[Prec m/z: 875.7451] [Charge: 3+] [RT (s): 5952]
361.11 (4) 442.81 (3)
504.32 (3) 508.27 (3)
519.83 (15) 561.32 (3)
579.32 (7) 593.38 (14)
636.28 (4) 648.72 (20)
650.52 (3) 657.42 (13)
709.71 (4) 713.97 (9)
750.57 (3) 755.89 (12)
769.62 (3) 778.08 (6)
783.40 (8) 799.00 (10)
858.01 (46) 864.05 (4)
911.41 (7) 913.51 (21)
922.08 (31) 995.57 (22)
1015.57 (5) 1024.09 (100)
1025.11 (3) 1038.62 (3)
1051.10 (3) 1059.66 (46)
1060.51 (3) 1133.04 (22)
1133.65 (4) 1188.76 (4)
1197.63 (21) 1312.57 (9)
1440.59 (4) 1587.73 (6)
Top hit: AC[Carbamidomethyl]EFAGFQC[Carbamidomethyl]QIQFGPHNEQK[TMT6plex], probability 0.99
Modified residues: carbamidomethylation on C2, carbamidomethylation on C9 and a TMT 6/10/11-plex tag on K20
Mass error: +1.2 ppm
Share of listed intensity explained: 83%
Cleavages seen: 14 of 19
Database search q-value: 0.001
Protein's organism: Homo sapiens
Order not shown by the fragments: A1-C2, G14-P15, H16-E18, Q19-K20
Assignments:
361.11  b3+
442.81  y5++
504.32  y2+
508.27  b4+
519.83  y7++
561.32  b5-H2O+
579.32  b5+
593.38  y8++
636.28  b6+
713.97  y10++
755.89  y17+++
778.08  y11++
783.40  b7+
799.00  y18+++
858.01  y12++
911.41  b8+
922.08  y13++
995.57  y14++
1024.09  y15++
1038.62  y7+
1059.66  y16++
1133.04  y17++
1188.76  y18-H2O++
1197.63  y18++
1312.57  b11+
1440.59  b12+
1587.73  b13+

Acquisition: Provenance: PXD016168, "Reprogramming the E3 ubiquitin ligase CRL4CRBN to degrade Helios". This one is from Homo sapiens. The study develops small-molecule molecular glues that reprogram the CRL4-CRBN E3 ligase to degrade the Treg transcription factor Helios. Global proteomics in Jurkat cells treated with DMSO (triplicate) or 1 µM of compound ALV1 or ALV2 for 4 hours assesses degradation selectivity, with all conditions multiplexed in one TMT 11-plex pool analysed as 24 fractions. Sample details: run type: fraction series; strain: Jurkat; material: cells; health: T-cell acute lymphoblastic leukemia cell line; time: 4 hours; tmt channels: vehicle (DMSO) x3, ALV1 1 µM, ALV2 1 µM; fraction: 11. Proteolysis was carried out with trypsin. The instrument was Orbitrap Fusion Lumos, and the fragmentation method was CID. Fragment masses are of low resolution, good to about 0.5 m/z.